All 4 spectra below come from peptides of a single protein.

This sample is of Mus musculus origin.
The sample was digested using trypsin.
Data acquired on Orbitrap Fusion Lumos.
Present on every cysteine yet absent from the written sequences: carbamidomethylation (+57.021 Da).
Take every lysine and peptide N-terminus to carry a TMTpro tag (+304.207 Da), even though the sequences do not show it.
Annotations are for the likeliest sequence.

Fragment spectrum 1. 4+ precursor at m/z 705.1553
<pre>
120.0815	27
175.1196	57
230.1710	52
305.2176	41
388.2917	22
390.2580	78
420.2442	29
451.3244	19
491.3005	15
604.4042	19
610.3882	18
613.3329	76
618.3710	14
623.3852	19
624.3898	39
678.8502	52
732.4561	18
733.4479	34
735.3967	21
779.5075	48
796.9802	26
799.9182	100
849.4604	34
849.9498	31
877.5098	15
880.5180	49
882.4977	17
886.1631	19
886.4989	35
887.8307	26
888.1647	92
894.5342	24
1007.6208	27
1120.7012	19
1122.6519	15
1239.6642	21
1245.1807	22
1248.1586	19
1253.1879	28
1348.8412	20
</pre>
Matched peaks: 175.1196 = y1, 779.5075 = y4, 390.2580 = y4++, 894.5342 = y5, 1007.6208 = y6, 1120.7012 = y7, 610.3882 = y8++, 796.9802 = y11++, 420.2442 = b1, 491.3005 = b3++, 613.3329 = b5++, 678.8502 = b6++, 735.3967 = b7++, 799.9182 = b8++, 849.4604 = b9++, 877.5098 = y5-NH3, 305.2176 = intact tag
Sequence: DKEEDMLEVLLDATKR, 99%

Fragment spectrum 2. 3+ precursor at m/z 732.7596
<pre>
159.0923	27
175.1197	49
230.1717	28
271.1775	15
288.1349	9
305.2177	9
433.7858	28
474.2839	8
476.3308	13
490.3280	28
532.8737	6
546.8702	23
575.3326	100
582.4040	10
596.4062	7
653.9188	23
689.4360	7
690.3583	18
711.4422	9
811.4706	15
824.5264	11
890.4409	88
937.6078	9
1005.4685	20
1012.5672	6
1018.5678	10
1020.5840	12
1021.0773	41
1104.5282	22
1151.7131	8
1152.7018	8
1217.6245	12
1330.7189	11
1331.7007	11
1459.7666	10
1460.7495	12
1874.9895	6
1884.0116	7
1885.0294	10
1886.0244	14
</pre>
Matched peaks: 175.1197 = y1, 474.2839 = y3, 575.3326 = y4, 690.3583 = y5, 890.4409 = y7, 1005.4685 = y8, 1104.5282 = y9, 1217.6245 = y10, 433.7858 = b2++, 490.3280 = b3++, 546.8702 = b4++, 596.4062 = b5++, 653.9188 = b6++, 689.4360 = b7++, 811.4706 = b9++, 271.1775 = y2-NH3, 288.1349 = internal-TW, 159.0923 = imm(W), 305.2177 = intact tag
Sequence: KELIVDAEDTWIR, 99%

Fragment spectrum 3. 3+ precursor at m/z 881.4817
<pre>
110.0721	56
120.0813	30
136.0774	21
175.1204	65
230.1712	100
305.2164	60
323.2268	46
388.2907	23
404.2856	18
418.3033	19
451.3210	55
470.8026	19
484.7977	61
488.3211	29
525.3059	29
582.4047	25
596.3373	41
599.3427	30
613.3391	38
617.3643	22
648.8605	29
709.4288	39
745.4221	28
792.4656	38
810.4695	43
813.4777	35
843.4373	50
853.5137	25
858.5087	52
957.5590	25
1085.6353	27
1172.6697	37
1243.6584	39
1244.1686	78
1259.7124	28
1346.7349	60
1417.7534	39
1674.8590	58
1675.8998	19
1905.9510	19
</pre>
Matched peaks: 175.1204 = y1, 488.3211 = y4, 617.3643 = y5, 745.4221 = y6, 858.5087 = y7, 1085.6353 = y9, 1172.6697 = y10, 1259.7124 = y11, 1346.7349 = y12, 1417.7534 = y13, 1674.8590 = y15, 484.7977 = b3++, 613.3391 = b5++, 648.8605 = b6++, 843.4373 = b10++, 305.2164 = intact tag
Sequence: KACPCASSSQVLQELLSR, 99%

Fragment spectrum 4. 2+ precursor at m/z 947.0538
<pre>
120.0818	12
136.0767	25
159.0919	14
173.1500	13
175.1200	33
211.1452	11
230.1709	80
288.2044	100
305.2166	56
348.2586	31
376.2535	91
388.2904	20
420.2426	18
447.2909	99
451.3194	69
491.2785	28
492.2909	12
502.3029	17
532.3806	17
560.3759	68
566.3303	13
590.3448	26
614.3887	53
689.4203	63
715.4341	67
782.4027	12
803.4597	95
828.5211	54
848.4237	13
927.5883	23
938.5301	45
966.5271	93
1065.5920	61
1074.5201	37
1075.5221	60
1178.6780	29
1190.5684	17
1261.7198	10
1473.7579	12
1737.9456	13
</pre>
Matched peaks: 451.3194 = y1, 614.3887 = y2, 715.4341 = y3, 828.5211 = y4, 927.5883 = y5, 376.2535 = b1, 447.2909 = b2, 560.3759 = b3, 689.4203 = b4, 803.4597 = b5, 966.5271 = b6, 1065.5920 = b7, 1178.6780 = b8, 1261.7198 = b9-H2O, 348.2586 = a1, 532.3806 = a3, 938.5301 = a6, 136.0767 = imm(Y), 305.2166 = intact tag
Sequence: AAIENYVLTYK, 99%

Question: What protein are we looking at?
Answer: Tenascin-R (Tnr, Q8BYI9).

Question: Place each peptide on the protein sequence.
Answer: KACPCASSSQVLQELLSR (123-140), DKEEDMLEVLLDATKR (812-827), AAIENYVLTYK (1066-1076), KELIVDAEDTWIR (1083-1095).

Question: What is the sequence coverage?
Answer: 4% of the sequence (58 out of 1358 residues).